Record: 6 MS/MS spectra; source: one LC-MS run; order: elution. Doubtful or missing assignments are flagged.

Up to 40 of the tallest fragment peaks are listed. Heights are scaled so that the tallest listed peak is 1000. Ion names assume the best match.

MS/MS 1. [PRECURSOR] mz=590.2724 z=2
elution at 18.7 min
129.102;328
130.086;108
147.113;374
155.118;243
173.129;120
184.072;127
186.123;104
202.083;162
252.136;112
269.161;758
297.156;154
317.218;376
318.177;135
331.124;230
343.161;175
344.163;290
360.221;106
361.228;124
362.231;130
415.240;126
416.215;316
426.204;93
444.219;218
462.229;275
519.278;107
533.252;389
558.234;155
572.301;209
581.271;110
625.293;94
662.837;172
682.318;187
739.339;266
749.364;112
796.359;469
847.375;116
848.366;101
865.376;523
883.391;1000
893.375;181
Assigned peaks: 147.113 = y1 +K, 318.177 = y4 +GGG, 462.229 = y6 +GS, 625.293 = y7 +Y, 682.318 = y8 +G, 739.339 = y9 +G, 796.359 = y10 +G, 865.376 = y11 +S(-18.01), 533.252 = y13 2+ +SI, 202.083 = b3 +GGS, 129.102 = y1-H2O, 130.086 = y1-NH3, 186.123 = y2-H2O, 444.219 = y6-H2O, 847.375 = y11-H2O, 184.072 = b3-H2O, 297.156 = b4-H2O, 581.271 = precursor-H2O 2+
Candidates: {"GGSIS(-18.01)GGGYGSGGGK": "probable, 90%"}
Modifications: dehydration on S5
Explained intensity: 44%
Cleavages seen: 10 of 14
Order taken from the database: G10-S11

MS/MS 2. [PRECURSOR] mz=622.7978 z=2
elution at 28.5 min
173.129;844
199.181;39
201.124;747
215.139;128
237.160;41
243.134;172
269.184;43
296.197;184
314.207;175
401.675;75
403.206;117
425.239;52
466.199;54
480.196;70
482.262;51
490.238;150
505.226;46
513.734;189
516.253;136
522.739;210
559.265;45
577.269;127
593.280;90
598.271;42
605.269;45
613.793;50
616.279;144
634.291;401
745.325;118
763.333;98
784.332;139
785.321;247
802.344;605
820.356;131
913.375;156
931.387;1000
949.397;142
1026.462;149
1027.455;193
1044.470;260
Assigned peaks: 403.206 = y5, 490.238 = y6 +S, 577.269 = y7 +S, 634.291 = y8 +G, 745.325 = y9 +E(-18.01), 802.344 = y10 +G, 401.675 = y10 2+, 931.387 = y11 +E, 466.199 = y11 2+, 1044.470 = y12 +L, 522.739 = y12 2+, 201.124 = b2 +SL, 314.207 = b3 +L, 616.279 = y8-H2O, 784.332 = y10-H2O, 785.321 = y10-NH3, 913.375 = y11-H2O, 1026.462 = y12-H2O, 513.734 = y12-H2O 2+, 296.197 = b3-H2O, 425.239 = b4-H2O, 482.262 = b5-H2O, 173.129 = a2, 613.793 = precursor-H2O 2+, 215.139 = int. LE-CO, 243.134 = int. LE
Candidates: {"SLLEGE(-18.01)GSSGGGGR": "possible, 50%", "SLLE(-18.01)GEGSSGGGGR": "unlikely, 20%"}

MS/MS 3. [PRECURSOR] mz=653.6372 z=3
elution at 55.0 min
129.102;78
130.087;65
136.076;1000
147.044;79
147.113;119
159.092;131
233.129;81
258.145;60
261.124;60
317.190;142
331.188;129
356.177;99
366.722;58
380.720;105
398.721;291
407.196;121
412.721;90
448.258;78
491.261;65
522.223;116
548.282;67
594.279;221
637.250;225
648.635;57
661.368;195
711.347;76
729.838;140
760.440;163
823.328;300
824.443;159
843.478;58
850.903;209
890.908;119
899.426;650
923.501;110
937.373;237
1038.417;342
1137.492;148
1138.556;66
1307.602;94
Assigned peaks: 147.113 = y1 +K, 407.196 = y3 +ME, 522.223 = y4 +D, 637.250 = y5 +D, 823.328 = y6 +W, 937.373 = y7 +N, 261.124 = b2 +YP, 129.102 = y1-H2O, 130.087 = y1-NH3, 258.145 = y2-H2O, 233.129 = a2, 136.076 = imm Y, 159.092 = imm W
Candidates: {"YPIEH(+15.99)GIIT(-18.01)NWDDMEK": "unlikely, 20%", "YP(+15.99)IEHGIIT(-18.01)NWDDMEK": "unlikely, 15%"}

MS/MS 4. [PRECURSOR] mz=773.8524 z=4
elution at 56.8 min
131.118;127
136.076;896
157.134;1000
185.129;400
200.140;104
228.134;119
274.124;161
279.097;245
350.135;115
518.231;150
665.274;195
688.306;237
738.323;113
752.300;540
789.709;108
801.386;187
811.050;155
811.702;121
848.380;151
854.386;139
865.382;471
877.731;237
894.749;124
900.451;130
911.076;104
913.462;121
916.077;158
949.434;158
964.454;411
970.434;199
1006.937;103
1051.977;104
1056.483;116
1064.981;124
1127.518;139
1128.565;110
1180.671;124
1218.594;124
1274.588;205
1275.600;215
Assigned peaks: 518.231 = y4, 665.274 = y5 +M(+15.99), 752.300 = y6 +S, 865.382 = y7 +L, 964.454 = y8 +V, 738.323 = y13 2+, 1064.981 = b19 2+, 688.306 = y6-CH4SO, 801.386 = y7-CH4SO, 900.451 = y8-CH4SO, 854.386 = y15-H2O 2+, 1006.937 = b18-NH3 2+, 350.135 = int. YDA, 136.076 = imm Y
Candidates: {"TLYDAELSQMQSHISDTSVVLSM(+15.99)DNNR with a sodium ion in place of a proton (+21.982 Da) (unlocalised)": "possible, 40%"}

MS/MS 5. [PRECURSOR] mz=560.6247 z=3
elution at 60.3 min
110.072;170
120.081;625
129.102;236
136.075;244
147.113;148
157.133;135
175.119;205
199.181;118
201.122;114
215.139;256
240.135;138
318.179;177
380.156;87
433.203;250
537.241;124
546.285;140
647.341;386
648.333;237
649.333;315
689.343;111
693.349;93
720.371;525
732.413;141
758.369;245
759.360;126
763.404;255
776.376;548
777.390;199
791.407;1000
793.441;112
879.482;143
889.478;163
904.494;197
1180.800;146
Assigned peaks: 147.113 = y1 +K, 318.179 = y3 +NG, 433.203 = y4 +D, 546.285 = y5 +L, 647.341 = y6 +T, 776.376 = y7 +E, 889.478 = y8 +L, 649.333 = b5, 720.371 = b6 +A, 791.407 = b7 +A, 904.494 = b8 +L, 129.102 = y1-H2O, 758.369 = y7-H2O, 759.360 = y7-NH3, 215.139 = int. TL, 136.075 = imm Y
Candidates: {"DRTYLAALETLDNGK": "confident, 99%"}
Modifications: none
Explained intensity: 61%
Cleavages seen: 9 of 14
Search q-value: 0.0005
Order taken from the database: D1-L5, N13-G14

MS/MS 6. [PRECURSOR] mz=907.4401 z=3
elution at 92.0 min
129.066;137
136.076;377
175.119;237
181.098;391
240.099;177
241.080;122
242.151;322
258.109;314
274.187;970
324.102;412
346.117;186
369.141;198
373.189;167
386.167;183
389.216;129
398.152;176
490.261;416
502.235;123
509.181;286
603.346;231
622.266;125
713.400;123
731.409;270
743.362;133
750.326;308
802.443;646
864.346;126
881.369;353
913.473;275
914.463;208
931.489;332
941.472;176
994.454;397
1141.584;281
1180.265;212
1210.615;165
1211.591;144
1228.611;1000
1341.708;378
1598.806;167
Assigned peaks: 175.119 = y1 +R, 274.187 = y2 +V, 389.216 = y3 +D, 490.261 = y4 +T, 603.346 = y5 +I, 731.409 = y6 +Q, 802.443 = y7 +A, 931.489 = y8 +E, 1141.584 = y10 +N(-17.03)L, 1228.611 = y11 +S, 1341.708 = y12 +I, 1598.806 = y14 +EQ, 324.102 = b2 +YC(+57.02), 509.181 = b4 +GQ, 622.266 = b5 +L, 750.326 = b6 +Q, 881.369 = b7 +M, 994.454 = b8 +I, 713.400 = y6-H2O, 913.473 = y8-H2O, 914.463 = y8-NH3, 1210.615 = y11-H2O, 1211.591 = y11-NH3, 864.346 = b7-NH3, 240.099 = int. QE-H2O, 242.151 = int. QL, 258.109 = int. QE, 346.117 = int. C(+57.02)GQ, 373.189 = int. LQM, 386.167 = int. QEQ, 502.235 = int. MIQE, 136.076 = imm Y
Candidates: {"YC(+57.02)GQLQMIQEQISN(-17.03)LEAQITDVR": "likely, 75%"}

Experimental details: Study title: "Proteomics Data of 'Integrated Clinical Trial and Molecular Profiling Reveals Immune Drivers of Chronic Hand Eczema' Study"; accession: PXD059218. The sample material stems from Homo sapiens. This study profiled chronic hand eczema patients and ran a placebo-controlled trial of dupilumab over 16 weeks. Shotgun proteomics was done on lesional skin biopsies at baseline and week 16, and on serum from patients and healthy donors. Conditions of this sample: material: skin. Proteins were digested with trypsin. Spectra from Orbitrap Exploris 480, fragmentation method HCD.